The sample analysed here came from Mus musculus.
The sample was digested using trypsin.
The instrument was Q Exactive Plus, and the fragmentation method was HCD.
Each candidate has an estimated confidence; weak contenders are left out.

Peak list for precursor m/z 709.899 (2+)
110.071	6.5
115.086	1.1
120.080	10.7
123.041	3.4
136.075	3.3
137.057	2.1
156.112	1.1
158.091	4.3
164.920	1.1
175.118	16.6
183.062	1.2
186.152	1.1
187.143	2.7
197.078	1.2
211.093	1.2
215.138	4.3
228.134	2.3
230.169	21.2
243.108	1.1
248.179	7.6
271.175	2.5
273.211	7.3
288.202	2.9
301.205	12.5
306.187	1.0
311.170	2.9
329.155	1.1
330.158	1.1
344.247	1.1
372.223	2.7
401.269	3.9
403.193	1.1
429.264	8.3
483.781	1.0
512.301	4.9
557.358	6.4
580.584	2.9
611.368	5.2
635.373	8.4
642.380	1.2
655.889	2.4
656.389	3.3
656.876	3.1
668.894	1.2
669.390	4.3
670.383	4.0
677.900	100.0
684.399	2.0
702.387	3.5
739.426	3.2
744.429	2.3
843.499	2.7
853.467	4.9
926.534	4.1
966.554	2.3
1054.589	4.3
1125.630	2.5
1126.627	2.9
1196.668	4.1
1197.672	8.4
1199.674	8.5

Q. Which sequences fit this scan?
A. (+229.16)-AQM(+15.99)VQNLTLR
Reliability: firm
Not ruled out: none found

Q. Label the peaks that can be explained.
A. 677.900 [prec-CH4SO²⁺], 230.169 [tag ion], 175.118 [y1], 301.205 [b1], 429.264 [b2], 273.211 [a1], 611.368 [b4-CH4SO], 512.301 [b3-CH4SO], 853.467 [b6-CH4SO], 1054.589 [y9-CH4SO], 158.091 [y1-NH3], 926.534 [y8-CH4SO], 401.269 [a2], 739.426 [b5-CH4SO], 288.202 [y2], 843.499 [y7], 372.223 [y3-NH3], 271.175 [y2-NH3], 966.554 [b7-CH4SO], 744.429 [y6]